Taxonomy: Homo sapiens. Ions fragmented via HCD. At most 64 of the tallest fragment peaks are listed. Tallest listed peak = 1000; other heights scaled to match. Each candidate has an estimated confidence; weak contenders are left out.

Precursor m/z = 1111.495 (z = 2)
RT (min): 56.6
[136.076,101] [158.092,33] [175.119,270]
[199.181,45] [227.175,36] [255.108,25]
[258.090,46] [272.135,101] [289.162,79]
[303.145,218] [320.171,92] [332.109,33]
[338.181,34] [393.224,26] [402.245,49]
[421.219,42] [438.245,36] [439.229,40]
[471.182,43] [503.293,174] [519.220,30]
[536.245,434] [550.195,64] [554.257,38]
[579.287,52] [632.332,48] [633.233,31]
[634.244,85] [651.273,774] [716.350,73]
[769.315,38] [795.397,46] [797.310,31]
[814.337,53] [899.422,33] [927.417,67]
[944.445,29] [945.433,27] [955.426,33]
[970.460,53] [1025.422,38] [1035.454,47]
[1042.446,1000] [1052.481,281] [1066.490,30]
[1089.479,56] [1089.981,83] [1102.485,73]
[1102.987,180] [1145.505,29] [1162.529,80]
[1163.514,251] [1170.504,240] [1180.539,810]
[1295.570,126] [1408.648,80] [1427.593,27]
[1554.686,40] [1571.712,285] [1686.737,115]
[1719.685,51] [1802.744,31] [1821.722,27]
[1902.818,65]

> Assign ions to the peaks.
175.119 y1; 289.162 y2; 402.245 y3; 503.293 y4; 632.332 y5; 795.397 y6; 955.426 y7; 1052.481 y8; 1180.539 y9; 1295.570 y10; 1408.648 y11; 1571.712 y12; 1686.737 y13; 1902.818 y15; 320.171 b2; 421.219 b3; 536.245 b4; 651.273 b5; 814.337 b6; 927.417 b7; 1042.446 b8; 1170.504 b9; 1427.593 b11; 1719.685 b13; 158.092 y1-17; 272.135 y2-17; 1035.454 y8-17; 1162.529 y9-18; 1163.514 y9-17; 1554.686 y12-17; 303.145 b2-17; 519.220 b4-17; 634.244 b5-17; 797.310 b6-17; 1025.422 b8-17; 1802.744 b14-18; 393.224 a3; 899.422 a7; 1102.485 precursor-18^2; 1102.987 precursor-17^2; 258.090 internal-PC[+57.0215]; 332.109 internal-TDD; 550.195 internal-PC[+57.0215]YE; 136.076 immonium Y

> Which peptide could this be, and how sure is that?
YRTDDYLDQPC[+57.0215]YETINR, secure

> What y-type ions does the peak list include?
y1, y2, y3, y4, y5, y6, y7, y8, y9, y10, y11, y12, y13 and y15.

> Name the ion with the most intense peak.
Ion b8 is the peak at m/z 1042.446: the first 8 residues (YRTDDYLD), charge 1+.